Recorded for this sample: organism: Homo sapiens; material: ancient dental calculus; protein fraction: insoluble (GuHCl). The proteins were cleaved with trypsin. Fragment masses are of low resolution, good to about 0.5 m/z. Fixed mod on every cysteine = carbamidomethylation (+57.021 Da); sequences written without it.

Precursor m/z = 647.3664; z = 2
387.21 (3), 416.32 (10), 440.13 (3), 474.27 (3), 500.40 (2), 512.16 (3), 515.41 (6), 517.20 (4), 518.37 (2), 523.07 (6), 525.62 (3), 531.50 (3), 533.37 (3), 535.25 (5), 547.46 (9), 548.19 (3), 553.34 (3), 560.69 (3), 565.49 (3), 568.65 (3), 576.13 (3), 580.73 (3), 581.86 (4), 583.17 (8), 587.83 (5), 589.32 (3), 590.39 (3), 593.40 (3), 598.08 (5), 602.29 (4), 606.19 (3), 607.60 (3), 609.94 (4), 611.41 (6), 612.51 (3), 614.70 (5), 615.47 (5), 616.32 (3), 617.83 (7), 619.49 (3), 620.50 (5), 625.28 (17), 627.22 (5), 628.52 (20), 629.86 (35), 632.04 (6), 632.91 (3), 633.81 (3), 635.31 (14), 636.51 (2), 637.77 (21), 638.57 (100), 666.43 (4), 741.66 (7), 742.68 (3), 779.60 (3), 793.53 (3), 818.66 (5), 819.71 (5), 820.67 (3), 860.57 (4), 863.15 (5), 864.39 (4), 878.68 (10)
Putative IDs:
* EAAGSHLLVALGR [0.99]
Formula: C56H96N18O17
Monoisotopic mass: 1292.7201 Da
Precursor error: -1.4 ppm
Matched intensity: 39%
Neutral mass: 1292.718 Da
Identified fragments: b5 or y4 416.32 | y5 515.41 | y11++ 547.46 | b6 553.34 | y6 628.52 | precursor-H2O++ 638.57 | b7 666.43 | y7 741.66 | y7 13C 742.68 | b8 779.60 | y8 878.68